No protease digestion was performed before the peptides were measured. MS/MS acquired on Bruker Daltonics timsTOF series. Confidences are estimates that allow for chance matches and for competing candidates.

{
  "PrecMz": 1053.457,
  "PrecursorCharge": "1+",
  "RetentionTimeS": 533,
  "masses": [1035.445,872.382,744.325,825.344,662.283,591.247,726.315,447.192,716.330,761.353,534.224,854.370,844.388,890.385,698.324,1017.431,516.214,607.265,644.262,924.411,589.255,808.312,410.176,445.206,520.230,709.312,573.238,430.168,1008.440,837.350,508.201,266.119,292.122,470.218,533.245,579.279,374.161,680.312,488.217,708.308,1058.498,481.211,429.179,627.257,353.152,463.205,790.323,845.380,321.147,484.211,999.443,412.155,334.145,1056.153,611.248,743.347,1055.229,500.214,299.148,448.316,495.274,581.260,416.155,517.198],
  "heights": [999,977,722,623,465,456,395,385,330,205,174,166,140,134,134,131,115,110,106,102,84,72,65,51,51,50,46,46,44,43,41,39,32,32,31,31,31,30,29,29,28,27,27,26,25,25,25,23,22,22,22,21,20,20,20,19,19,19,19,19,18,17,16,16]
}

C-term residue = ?
Y (tyrosine).

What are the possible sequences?
EVYAGSHQY, probability 99%

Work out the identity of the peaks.
266.119  internal HQ
292.122  y2-H2O
353.152  internal SHQ
410.176  internal GSHQ
429.179  y3-H2O
445.206  b4-H2O
447.192  y3
516.214  y4-H2O
517.198  y4-NH3
520.230  b5
534.224  y4
573.238  y5-H2O
579.279  a6
589.255  b6-H2O
591.247  y5
607.265  b6
662.283  y6
716.330  a7
726.315  b7-H2O
744.325  b7
808.312  y7-NH3
825.344  y7
844.388  a8
845.380  a8 iso1
854.370  b8-H2O
872.382  b8
924.411  y8
1035.445  parent-H2O